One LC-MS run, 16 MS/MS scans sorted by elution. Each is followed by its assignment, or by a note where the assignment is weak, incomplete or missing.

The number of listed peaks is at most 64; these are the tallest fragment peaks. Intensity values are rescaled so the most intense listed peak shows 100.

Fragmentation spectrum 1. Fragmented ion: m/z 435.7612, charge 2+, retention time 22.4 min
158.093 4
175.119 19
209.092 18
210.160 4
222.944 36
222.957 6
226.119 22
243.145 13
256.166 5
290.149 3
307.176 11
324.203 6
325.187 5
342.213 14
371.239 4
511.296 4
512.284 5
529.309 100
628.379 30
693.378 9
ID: NKVPSVAR
Conf.: 0.80
Not ruled out: none
Annotated peaks:
158.093 4 y1-NH3
175.119 19 y1
209.092 18 unknown
210.160 4 unknown
222.944 36 unknown
222.957 6 unknown
226.119 22 b2-NH3
243.145 13 b2
256.166 5 unknown
290.149 3 unknown
307.176 11 unknown
324.203 6 b3-H2O
325.187 5 b3-NH3
342.213 14 b3
371.239 4 unknown
511.296 4 y5-H2O
512.284 5 y5-NH3
529.309 100 y5
628.379 30 y6
693.378 9 unknown

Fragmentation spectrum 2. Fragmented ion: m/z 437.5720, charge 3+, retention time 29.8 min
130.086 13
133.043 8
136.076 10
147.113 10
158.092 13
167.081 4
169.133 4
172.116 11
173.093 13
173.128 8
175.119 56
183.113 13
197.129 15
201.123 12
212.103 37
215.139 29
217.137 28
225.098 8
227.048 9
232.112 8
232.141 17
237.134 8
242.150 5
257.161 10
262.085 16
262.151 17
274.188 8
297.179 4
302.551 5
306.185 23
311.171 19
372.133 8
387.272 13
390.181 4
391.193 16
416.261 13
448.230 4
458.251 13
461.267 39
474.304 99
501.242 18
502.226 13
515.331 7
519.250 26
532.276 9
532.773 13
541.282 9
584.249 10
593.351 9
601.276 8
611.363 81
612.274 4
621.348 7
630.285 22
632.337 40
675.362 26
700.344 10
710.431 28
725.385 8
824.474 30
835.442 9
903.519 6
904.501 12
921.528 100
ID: unidentified

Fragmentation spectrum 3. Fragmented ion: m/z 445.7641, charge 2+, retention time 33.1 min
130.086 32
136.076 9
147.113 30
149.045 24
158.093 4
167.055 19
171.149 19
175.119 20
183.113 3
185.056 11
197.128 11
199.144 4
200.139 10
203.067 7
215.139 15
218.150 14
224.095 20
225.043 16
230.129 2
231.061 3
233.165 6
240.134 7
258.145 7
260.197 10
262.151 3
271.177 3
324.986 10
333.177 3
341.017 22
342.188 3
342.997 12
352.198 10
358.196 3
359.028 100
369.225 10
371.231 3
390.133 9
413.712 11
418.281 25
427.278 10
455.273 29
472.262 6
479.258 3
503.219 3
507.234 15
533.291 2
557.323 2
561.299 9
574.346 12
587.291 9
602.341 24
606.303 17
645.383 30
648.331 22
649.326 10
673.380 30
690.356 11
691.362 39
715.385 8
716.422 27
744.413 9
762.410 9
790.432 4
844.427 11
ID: RANLFAAK
Conf.: 0.75
Not ruled out: none
Annotated peaks:
130.086 32 y1-NH3
136.076 9 unknown
147.113 30 y1
149.045 24 unknown
158.093 4 unknown
167.055 19 unknown
171.149 19 unknown
175.119 20 unknown
183.113 3 unknown
185.056 11 unknown
197.128 11 unknown
199.144 4 unknown
200.139 10 y2-H2O
203.067 7 unknown
215.139 15 unknown
218.150 14 y2
224.095 20 unknown
225.043 16 unknown
230.129 2 unknown
231.061 3 unknown
233.165 6 unknown
240.134 7 unknown
258.145 7 unknown
260.197 10 unknown
262.151 3 unknown
271.177 3 y3-H2O
324.986 10 unknown
333.177 3 unknown
341.017 22 unknown
342.188 3 b3
342.997 12 unknown
352.198 10 unknown
358.196 3 unknown
359.028 100 unknown
369.225 10 unknown
371.231 3 unknown
390.133 9 unknown
413.712 11 unknown
418.281 25 unknown
427.278 10 a4
455.273 29 b4
472.262 6 unknown
479.258 3 unknown
503.219 3 unknown
507.234 15 unknown
533.291 2 unknown
557.323 2 unknown
561.299 9 unknown
574.346 12 a5
587.291 9 unknown
602.341 24 b5
606.303 17 unknown
645.383 30 a6
648.331 22 unknown
649.326 10 unknown
673.380 30 b6
690.356 11 unknown
691.362 39 unknown
715.385 8 unknown
716.422 27 a7
744.413 9 b7
762.410 9 unknown
790.432 4 unknown
844.427 11 unknown

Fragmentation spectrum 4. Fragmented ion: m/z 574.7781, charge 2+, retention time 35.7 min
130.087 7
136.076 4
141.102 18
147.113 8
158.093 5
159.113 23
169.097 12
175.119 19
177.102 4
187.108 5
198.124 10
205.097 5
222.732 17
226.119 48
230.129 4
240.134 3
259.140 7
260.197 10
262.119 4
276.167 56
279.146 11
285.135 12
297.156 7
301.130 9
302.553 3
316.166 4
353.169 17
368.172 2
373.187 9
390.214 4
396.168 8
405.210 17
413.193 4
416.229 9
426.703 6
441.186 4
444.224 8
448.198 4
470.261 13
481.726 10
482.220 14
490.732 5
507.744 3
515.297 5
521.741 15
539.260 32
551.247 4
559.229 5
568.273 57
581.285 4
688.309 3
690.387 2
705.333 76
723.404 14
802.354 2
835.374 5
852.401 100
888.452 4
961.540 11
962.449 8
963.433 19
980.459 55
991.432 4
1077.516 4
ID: not identified

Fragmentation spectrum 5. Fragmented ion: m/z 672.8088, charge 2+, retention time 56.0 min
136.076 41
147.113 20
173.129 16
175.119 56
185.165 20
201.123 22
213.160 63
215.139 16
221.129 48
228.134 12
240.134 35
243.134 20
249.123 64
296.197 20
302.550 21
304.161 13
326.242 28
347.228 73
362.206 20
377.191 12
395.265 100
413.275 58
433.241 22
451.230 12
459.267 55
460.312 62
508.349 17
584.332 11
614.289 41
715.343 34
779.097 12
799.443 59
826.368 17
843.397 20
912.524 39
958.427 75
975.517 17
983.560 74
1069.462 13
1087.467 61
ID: GSLEDQTYFER
Conf.: 0.99
Not ruled out: none
Mass error: +2.7 ppm
Annotated peaks:
136.076 41 immonium Y
147.113 20 unknown
173.129 16 unknown
175.119 56 y1
185.165 20 unknown
201.123 22 unknown
213.160 63 unknown
215.139 16 unknown
221.129 48 unknown
228.134 12 unknown
240.134 35 b3-H2O
243.134 20 unknown
249.123 64 unknown
296.197 20 unknown
302.550 21 unknown
304.161 13 y2
326.242 28 unknown
347.228 73 unknown
362.206 20 unknown
377.191 12 unknown
395.265 100 unknown
413.275 58 unknown
433.241 22 unknown
451.230 12 y3
459.267 55 unknown
460.312 62 unknown
508.349 17 unknown
584.332 11 unknown
614.289 41 y4
715.343 34 y5
779.097 12 unknown
799.443 59 unknown
826.368 17 y6-NH3
843.397 20 y6
912.524 39 unknown
958.427 75 y7
975.517 17 unknown
983.560 74 unknown
1069.462 13 y8-H2O
1087.467 61 y8

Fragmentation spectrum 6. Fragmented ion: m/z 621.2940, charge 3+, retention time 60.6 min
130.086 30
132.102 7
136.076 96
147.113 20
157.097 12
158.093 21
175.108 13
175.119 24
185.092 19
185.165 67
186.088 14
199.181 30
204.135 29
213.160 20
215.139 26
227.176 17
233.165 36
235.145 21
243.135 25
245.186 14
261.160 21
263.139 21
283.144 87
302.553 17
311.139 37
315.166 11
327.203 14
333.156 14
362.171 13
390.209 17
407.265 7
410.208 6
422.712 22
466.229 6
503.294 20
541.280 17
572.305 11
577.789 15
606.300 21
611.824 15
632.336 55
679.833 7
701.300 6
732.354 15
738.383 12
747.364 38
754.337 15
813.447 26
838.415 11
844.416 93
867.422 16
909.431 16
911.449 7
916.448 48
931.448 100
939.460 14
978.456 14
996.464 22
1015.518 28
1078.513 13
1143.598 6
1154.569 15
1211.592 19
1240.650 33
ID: no confident match

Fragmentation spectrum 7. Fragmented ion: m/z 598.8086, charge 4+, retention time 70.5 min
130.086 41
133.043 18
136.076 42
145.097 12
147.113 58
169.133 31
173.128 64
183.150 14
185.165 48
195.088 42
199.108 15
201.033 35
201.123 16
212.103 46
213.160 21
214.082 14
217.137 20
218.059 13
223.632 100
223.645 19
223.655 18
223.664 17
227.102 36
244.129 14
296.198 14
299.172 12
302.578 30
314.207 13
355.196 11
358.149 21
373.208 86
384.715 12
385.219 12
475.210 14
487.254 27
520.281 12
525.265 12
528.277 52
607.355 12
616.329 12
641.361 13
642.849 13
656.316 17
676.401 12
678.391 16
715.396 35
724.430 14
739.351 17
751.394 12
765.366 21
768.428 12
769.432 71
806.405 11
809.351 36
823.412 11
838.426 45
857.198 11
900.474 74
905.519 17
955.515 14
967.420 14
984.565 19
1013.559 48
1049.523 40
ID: GC[Carbamidomethyl]SGVIHLAC[Carbamidomethyl]PNIIGQVKDPEK
Conf.: 0.90
Not ruled out: none
Mass error: +0.6 ppm
Annotated peaks:
130.086 41 y1-NH3
133.043 18 immonium C(cam)
136.076 42 unknown
145.097 12 unknown
147.113 58 y1
169.133 31 unknown
173.128 64 unknown
183.150 14 unknown
185.165 48 unknown
195.088 42 unknown
199.108 15 unknown
201.033 35 unknown
201.123 16 unknown
212.103 46 unknown
213.160 21 unknown
214.082 14 unknown
217.137 20 unknown
218.059 13 b2
223.632 100 unknown
223.645 19 unknown
223.655 18 unknown
223.664 17 unknown
227.102 36 unknown
244.129 14 int SGV
296.198 14 unknown
299.172 12 int IGQ
302.578 30 unknown
314.207 13 unknown
355.196 11 y3-H2O
358.149 21 unknown
373.208 86 y3
384.715 12 unknown
385.219 12 unknown
475.210 14 unknown
487.254 27 unknown
520.281 12 unknown
525.265 12 unknown
528.277 52 unknown
607.355 12 unknown
616.329 12 y5
641.361 13 unknown
642.849 13 unknown
656.316 17 unknown
676.401 12 unknown
678.391 16 unknown
715.396 35 y6
724.430 14 unknown
739.351 17 unknown
751.394 12 unknown
765.366 21 unknown
768.428 12 unknown
769.432 71 unknown
806.405 11 b8-H2O
809.351 36 unknown
823.412 11 unknown
838.426 45 unknown
857.198 11 unknown
900.474 74 y8
905.519 17 unknown
955.515 14 unknown
967.420 14 unknown
984.565 19 unknown
1013.559 48 y9
1049.523 40 unknown

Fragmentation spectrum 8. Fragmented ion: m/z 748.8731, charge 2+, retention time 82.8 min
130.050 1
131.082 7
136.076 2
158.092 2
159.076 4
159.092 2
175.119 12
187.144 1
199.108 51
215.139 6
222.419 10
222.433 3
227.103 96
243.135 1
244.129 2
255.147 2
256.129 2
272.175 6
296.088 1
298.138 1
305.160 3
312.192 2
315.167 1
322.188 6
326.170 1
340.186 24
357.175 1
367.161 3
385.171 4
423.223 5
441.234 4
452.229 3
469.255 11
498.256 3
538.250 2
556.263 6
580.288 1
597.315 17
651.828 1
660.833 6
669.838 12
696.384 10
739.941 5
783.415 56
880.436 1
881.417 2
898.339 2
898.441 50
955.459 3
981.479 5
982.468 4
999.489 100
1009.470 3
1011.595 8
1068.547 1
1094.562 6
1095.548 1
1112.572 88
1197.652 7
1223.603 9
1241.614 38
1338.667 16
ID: APESLQDFTFVSR
Conf.: 0.55
Not ruled out: none
Annotated peaks:
130.050 1 unknown
131.082 7 unknown
136.076 2 unknown
158.092 2 y1-NH3
159.076 4 unknown
159.092 2 unknown
175.119 12 y1
187.144 1 unknown
199.108 51 unknown
215.139 6 unknown
222.419 10 unknown
222.433 3 unknown
227.103 96 unknown
243.135 1 unknown
244.129 2 unknown
255.147 2 unknown
256.129 2 unknown
272.175 6 unknown
296.088 1 unknown
298.138 1 b3
305.160 3 unknown
312.192 2 unknown
315.167 1 unknown
322.188 6 unknown
326.170 1 unknown
340.186 24 unknown
357.175 1 a4
367.161 3 b4-H2O
385.171 4 b4
423.223 5 unknown
441.234 4 unknown
452.229 3 unknown
469.255 11 unknown
498.256 3 b5
538.250 2 unknown
556.263 6 unknown
580.288 1 unknown
597.315 17 unknown
651.828 1 unknown
660.833 6 unknown
669.838 12 unknown
696.384 10 unknown
739.941 5 unknown
783.415 56 unknown
880.436 1 unknown
881.417 2 unknown
898.339 2 unknown
898.441 50 unknown
955.459 3 unknown
981.479 5 y8-H2O
982.468 4 y8-NH3
999.489 100 y8
1009.470 3 unknown
1011.595 8 unknown
1068.547 1 unknown
1094.562 6 y9-H2O
1095.548 1 y9-NH3
1112.572 88 y9
1197.652 7 unknown
1223.603 9 unknown
1241.614 38 unknown
1338.667 16 unknown

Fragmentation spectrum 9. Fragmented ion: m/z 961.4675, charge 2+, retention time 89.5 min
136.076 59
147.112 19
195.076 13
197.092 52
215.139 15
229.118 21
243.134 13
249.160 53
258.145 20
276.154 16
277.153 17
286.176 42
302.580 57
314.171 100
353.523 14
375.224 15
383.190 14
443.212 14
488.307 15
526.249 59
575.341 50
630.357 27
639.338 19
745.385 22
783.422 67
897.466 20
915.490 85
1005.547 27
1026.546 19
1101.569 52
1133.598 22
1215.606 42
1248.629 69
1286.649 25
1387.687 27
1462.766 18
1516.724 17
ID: unidentified

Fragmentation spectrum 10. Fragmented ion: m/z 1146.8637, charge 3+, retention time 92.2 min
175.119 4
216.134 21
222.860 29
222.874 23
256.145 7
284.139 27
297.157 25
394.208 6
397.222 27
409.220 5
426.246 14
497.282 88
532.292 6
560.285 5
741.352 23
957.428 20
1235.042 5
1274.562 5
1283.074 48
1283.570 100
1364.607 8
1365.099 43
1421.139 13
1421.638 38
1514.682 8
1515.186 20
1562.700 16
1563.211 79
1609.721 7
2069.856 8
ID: [Acetyl]-GSKPWLYPAPTYRPMETYWDTDEDAPGPR
Conf.: 0.90
Not ruled out: none
Mass error: +0.9 ppm
Annotated peaks:
175.119 4 y1
216.134 21 int SK
222.860 29 unknown
222.874 23 unknown
256.145 7 int PW-CO
284.139 27 int PW
297.157 25 b3-H2O
394.208 6 b4-H2O
397.222 27 int PWL
409.220 5 y4-NH3
426.246 14 y4
497.282 88 y5
532.292 6 unknown
560.285 5 int PWLY
741.352 23 y7
957.428 20 y9
1235.042 5 unknown
1274.562 5 y22-NH3^2
1283.074 48 y22^2
1283.570 100 y22^2 M+1
1364.607 8 y23^2
1365.099 43 unknown
1421.139 13 y24^2
1421.638 38 y24^2 M+1
1514.682 8 unknown
1515.186 20 unknown
1562.700 16 y26^2
1563.211 79 unknown
1609.721 7 unknown
2069.856 8 unknown

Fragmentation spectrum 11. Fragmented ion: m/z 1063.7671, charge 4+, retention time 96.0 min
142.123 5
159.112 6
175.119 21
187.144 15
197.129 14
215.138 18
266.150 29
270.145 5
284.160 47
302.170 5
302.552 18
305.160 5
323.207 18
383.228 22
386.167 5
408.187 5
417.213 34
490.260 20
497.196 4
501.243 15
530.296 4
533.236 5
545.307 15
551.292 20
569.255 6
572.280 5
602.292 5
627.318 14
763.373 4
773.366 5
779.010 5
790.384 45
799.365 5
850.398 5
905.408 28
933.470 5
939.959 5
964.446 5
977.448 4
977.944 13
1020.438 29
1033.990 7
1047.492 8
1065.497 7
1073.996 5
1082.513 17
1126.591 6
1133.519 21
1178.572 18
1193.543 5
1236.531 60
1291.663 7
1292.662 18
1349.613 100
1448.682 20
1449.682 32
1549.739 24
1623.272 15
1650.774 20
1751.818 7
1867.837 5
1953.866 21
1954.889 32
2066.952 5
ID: unidentified

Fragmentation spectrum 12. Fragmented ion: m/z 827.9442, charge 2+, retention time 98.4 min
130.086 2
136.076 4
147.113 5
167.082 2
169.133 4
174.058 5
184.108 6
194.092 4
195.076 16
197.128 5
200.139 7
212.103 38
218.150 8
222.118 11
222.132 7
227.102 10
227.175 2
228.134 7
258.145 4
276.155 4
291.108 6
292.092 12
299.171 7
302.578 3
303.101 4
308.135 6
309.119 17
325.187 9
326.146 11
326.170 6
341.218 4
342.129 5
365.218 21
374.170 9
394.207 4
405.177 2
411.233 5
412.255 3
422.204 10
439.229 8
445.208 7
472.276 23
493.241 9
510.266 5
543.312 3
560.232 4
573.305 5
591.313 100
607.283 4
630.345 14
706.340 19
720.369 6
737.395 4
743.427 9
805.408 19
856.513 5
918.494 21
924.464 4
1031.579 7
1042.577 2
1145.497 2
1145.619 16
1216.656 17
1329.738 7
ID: unassigned

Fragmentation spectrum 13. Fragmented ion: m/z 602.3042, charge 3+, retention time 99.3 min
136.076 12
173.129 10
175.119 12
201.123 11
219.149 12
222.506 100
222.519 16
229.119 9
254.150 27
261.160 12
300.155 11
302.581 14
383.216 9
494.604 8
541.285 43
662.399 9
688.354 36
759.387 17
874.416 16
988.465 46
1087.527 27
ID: unidentified

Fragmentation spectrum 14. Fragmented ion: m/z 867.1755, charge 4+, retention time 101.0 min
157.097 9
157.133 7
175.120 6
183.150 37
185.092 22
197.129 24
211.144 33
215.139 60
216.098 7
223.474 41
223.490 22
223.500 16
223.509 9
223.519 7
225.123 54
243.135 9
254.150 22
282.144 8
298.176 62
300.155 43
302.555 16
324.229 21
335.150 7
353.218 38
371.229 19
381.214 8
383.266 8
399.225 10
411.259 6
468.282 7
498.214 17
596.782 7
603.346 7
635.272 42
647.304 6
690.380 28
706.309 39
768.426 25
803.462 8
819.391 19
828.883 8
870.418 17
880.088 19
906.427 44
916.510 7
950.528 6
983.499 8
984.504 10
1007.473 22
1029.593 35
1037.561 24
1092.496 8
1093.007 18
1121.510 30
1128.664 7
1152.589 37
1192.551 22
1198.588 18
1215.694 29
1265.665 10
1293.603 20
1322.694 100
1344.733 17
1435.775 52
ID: unidentified

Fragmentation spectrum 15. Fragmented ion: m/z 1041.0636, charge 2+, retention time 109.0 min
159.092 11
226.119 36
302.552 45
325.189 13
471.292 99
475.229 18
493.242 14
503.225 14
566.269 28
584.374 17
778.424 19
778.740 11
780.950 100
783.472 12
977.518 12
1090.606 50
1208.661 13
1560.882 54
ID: GSGVGYPPWNALVAQLPQVK
Conf.: 0.60
Not ruled out: none
Annotated peaks:
159.092 11 immonium W
226.119 36 int PQ
302.552 45 unknown
325.189 13 int PQV
471.292 99 y4
475.229 18 unknown
493.242 14 unknown
503.225 14 b6-H2O
566.269 28 int PPWNA
584.374 17 y5
778.424 19 unknown
778.740 11 unknown
780.950 100 y14^2
783.472 12 y7
977.518 12 unknown
1090.606 50 unknown
1208.661 13 unknown
1560.882 54 y14

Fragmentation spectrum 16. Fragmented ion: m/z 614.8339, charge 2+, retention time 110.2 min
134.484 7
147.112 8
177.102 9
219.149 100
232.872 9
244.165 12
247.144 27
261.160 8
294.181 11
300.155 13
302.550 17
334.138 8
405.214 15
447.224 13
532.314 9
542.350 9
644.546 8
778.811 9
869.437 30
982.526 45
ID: FVLGEFLEFK
Conf.: 0.85
Not ruled out: none
Mass error: -0.6 ppm
Annotated peaks:
134.484 7 unknown
147.112 8 y1
177.102 9 unknown
219.149 100 a2
232.872 9 unknown
244.165 12 unknown
247.144 27 b2
261.160 8 int FL
294.181 11 y2
300.155 13 int LGE
302.550 17 unknown
334.138 8 int GEF
405.214 15 y3-H2O
447.224 13 int LGEF
532.314 9 unknown
542.350 9 unknown
644.546 8 unknown
778.811 9 unknown
869.437 30 y7
982.526 45 y8

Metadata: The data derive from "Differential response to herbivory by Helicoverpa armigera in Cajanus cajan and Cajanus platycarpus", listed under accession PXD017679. In terms of species, the sample is from Cajanus cajan. The peptides come from proteins digested with trypsin. Mass spectrometer used: Q Exactive HF.